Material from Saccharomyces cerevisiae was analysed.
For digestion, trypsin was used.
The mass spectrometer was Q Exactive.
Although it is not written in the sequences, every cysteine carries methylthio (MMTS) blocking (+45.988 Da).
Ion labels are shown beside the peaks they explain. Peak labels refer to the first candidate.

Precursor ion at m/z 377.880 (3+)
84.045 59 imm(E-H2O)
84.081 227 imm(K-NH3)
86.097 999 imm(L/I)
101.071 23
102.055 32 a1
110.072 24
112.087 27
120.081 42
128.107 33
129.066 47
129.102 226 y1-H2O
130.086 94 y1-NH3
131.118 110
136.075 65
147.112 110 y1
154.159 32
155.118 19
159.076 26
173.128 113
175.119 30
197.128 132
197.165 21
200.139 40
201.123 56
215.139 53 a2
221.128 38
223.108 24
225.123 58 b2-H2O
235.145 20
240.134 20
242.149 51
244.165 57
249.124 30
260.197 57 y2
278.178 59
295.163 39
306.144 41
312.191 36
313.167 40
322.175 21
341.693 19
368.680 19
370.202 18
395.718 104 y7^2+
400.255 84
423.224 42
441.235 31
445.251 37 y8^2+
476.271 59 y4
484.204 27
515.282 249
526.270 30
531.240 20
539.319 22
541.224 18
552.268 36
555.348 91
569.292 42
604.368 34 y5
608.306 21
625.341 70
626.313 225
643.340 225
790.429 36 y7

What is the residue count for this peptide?
10 residues.

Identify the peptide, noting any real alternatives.
EIVGEKSELK
Estimated probability: 0.99

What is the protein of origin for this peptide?
Clustered mitochondria protein 1 (CLU1, Q03690), residues 91 to 100.

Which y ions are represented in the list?
y1, y2, y4, y5, y7 and y8.